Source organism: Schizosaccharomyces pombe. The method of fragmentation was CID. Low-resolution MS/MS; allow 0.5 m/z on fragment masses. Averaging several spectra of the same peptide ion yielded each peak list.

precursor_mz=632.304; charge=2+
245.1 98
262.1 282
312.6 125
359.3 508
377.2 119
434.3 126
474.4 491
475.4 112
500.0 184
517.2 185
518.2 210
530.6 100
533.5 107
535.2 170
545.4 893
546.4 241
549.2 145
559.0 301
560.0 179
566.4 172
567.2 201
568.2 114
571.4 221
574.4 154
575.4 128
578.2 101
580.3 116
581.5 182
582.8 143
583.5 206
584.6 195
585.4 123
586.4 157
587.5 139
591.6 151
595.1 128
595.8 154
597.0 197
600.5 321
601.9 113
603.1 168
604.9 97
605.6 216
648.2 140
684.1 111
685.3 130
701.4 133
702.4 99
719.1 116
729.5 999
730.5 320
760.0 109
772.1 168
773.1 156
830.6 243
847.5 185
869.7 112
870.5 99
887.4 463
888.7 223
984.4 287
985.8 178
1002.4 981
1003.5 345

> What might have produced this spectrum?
{"NM(ox)DGTIAADLAR": "very strong"}

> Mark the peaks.
245.1 (b2-NH3) | 262.1 (b2) | 359.3 (y3) | 377.2 (b3) | 434.3 (b4) | 474.4 (y4) | 475.4 (y4 isotope) | 517.2 (b5-H2O) | 518.2 (b5-NH3) | 535.2 (b5) | 545.4 (y5) | 546.4 (y5 isotope) | 648.2 (b6) | 701.4 (b7-H2O) | 729.5 (y7) | 730.5 (y7 isotope) | 830.6 (y8) | 887.4 (y9) | 1002.4 (y10) | 1003.5 (y10 isotope)

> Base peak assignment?
The peak at m/z 729.5 belongs to y7, i.e. the last 7 residues (IAADLAR), charge 1+.

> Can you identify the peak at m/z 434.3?
The annotation at m/z 434.3 is b4, which stands for the first 4 residues (NMDG), charge 1+.

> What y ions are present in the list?
y3, y4, y5, y7, y8, y9 and y10.

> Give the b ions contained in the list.
b2, b3, b4, b5 and b6.